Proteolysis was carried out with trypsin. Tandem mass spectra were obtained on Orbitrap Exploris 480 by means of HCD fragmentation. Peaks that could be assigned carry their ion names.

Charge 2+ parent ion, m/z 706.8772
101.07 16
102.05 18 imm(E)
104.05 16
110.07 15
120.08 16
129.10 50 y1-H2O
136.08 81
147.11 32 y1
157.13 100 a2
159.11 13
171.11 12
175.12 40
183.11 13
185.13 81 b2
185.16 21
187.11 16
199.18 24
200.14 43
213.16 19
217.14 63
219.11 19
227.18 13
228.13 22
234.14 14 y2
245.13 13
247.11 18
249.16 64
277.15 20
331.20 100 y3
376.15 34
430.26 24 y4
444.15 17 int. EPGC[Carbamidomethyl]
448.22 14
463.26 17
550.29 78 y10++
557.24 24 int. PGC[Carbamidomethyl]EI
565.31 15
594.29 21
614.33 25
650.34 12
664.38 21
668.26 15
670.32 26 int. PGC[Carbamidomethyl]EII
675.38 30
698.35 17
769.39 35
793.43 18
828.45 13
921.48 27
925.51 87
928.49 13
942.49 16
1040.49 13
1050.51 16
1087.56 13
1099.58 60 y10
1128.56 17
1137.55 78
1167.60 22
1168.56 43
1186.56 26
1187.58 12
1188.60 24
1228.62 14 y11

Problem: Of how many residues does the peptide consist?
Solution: The peptide has 13 residues.

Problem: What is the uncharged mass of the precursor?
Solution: Taking the proton mass 1.00728 off the m/z and then multiplying by 2 gives 1411.740 Da.

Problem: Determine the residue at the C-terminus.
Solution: Lysine, K.

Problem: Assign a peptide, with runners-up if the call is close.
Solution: AIEPGC[Carbamidomethyl]EIIVPSK
Posterior probability: 0.99
Alternatives: none

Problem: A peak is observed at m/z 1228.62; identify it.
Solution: That's y11 at m/z 1228.62, in other words the last 11 residues (EPGCEIIVPSK), charge 1+.

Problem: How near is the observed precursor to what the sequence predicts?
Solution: Using the theoretical m/z of 706.8763, one obtains an error of +1.2 ppm.

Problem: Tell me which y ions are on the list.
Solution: y1, y2, y3, y4, y10 and y11.